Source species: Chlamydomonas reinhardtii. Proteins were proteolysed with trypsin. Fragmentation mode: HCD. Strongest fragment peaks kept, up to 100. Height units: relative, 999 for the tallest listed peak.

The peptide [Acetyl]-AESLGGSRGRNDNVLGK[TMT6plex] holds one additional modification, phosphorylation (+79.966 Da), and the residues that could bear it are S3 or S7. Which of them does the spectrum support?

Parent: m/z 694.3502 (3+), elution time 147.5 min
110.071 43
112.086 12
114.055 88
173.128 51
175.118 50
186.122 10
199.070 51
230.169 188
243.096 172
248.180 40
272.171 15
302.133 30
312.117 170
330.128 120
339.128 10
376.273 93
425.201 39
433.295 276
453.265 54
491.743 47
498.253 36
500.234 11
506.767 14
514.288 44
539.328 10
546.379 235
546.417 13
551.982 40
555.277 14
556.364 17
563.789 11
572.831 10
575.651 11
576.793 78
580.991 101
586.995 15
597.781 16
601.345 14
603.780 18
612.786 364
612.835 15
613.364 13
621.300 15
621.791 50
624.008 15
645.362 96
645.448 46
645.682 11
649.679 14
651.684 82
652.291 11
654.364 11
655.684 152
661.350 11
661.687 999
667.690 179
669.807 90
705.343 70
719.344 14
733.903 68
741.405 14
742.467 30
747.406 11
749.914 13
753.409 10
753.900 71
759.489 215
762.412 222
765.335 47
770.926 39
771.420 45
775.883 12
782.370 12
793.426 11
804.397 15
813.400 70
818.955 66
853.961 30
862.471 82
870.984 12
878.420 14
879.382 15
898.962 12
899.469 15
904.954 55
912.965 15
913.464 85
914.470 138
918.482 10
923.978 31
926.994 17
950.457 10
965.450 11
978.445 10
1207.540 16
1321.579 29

S7 fits b(3) at 330.128 and b(5) at 500.234; the alternative, S3, fails to. The modification is on S7: [Acetyl]-AESLGGS[Phospho]RGRNDNVLGK[TMT6plex].

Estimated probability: 0.98
Marked peaks:
112.086 imm R-NH3
114.055 b(1)
230.169 cleaved tag
243.096 b(2)
302.133 a(3)
312.117 b(3)-H2O
330.128 b(3)
376.273 y(1)
425.201 b(4)-H2O
433.295 y(2)
498.253 b(10)-H3PO4^2
500.234 b(5)
546.379 y(3)
555.277 b(11)-H3PO4^2
572.831 y(8)^2
601.345 y(9)^2
612.786 b(12)-H3PO4^2
645.448 y(4)
661.687 parent-H3PO4^3
669.807 b(13)-H3PO4^2
719.344 b(14)-H3PO4^2
742.467 y(5)-NH3
759.489 y(5)
770.926 y(13)-H3PO4^2
775.883 b(15)-H3PO4^2
782.370 b(8)-H3PO4
804.397 b(16)-H3PO4^2
870.984 y(15)-H3PO4^2